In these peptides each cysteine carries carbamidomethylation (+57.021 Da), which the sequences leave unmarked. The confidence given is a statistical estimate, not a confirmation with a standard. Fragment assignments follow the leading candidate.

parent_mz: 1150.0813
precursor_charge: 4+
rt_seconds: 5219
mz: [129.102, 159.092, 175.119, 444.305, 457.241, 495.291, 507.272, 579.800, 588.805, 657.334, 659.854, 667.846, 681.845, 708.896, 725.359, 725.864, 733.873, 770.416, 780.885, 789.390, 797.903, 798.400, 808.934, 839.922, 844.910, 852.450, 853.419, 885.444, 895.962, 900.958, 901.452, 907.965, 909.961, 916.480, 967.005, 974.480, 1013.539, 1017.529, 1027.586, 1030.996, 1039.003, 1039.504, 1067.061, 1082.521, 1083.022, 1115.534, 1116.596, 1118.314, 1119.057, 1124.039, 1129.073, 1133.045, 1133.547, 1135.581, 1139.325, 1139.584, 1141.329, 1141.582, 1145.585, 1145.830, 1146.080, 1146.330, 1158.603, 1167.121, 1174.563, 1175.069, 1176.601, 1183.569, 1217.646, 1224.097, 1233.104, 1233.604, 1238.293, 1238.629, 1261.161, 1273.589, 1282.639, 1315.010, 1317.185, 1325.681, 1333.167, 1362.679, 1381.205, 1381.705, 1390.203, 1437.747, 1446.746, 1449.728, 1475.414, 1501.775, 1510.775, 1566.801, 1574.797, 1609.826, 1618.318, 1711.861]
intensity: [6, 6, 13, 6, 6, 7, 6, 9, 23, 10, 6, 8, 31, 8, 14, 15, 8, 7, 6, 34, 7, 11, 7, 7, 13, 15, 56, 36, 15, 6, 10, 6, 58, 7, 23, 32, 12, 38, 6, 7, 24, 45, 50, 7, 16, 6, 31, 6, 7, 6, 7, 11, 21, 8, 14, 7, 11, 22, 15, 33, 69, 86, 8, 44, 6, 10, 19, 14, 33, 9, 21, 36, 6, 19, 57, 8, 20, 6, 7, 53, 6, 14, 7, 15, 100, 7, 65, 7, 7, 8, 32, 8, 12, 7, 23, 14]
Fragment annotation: 175.12 is y1, 444.31 is y3, 495.29 is y8^2, 708.90 is y13^2, 808.93 is y15^2, 852.45 is y16^2, 916.48 is y17^2, 967.01 is y18^2, 1017.53 is y19^2, 1067.06 is y20^2, 1116.60 is y21^2, 1167.12 is y22^2, 1217.65 is y23^2, 1261.16 is y24^2, 1325.68 is y25^2, 1390.20 is y26^2, 1446.75 is y27^2, 1510.78 is y28^2, 1574.80 is y29^2, 1618.32 is y30^2, 1238.29 is y33^3, 657.33 is b5, 770.42 is b6, 885.44 is b7, 1013.54 is b8, 507.27 is b8^2, 1176.60 is b9, 588.81 is b9^2, 1362.68 is b10, 681.85 is b10^2, 725.36 is b11^2, 789.39 is b12^2, 853.42 is b13^2, 909.96 is b14^2, 974.48 is b15^2, 1039.00 is b16^2, 1082.52 is b17^2, 1133.05 is b18^2, 1183.57 is b19^2, 1233.10 is b20^2, 1282.64 is b21^2, 1333.17 is b22^2, 907.97 is y17-NH3^2, 1381.21 is y26-H2O^2, 1437.75 is y27-H2O^2, 1501.78 is y28-H2O^2, 579.80 is b9-H2O^2, 844.91 is b13-NH3^2, 900.96 is b14-H2O^2, 901.45 is b14-NH3^2, 1124.04 is b18-H2O^2, 1174.56 is b19-H2O^2, 1224.10 is b20-H2O^2, 1145.59 is prec-H2O^4, 1145.83 is prec-NH3^4, 457.24 is int(SQQI), 159.09 is W immonium, 725.86 is b11^2 iso1, 1039.50 is b16^2 iso1, 1083.02 is b17^2 iso1, 1133.55 is b18^2 iso1, 1146.08 is prec-NH3^4 iso1, 1146.33 is prec-NH3^4 iso2, 1175.07 is b19-H2O^2 iso1, 1233.60 is b20^2 iso1, 1238.63 is y33^3 iso1, 1381.71 is y26-H2O^2 iso1
Peptide: KNREELDKYWSQQIEESTTVVTTQSAEVGAAETTLTELRR [99%]
PTMs: none; Chemical formula: C195H318N56O72; Monoisotopic mass: 4596.2944 Da; Mass error: +0.4 ppm; Backbone bonds with an ion: 25 of 39; Protein: Keratin, type I cytoskeletal 18 (KRT18, P05783); Position in protein: 262-301; Species: Homo sapiens; Precursor neutral mass: 4596.296 Da

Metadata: The biological source of the sample is Homo sapiens. Recorded for this sample: clinical group: histologically normal; time: fetal; material: liver; extract: basic reversed-phase peptide fractionation; method: basic reversed-phase fractionation, LTQ Orbitrap Elite; fraction: 11. Protein cleavage by trypsin. Fragmentation was done with HCD.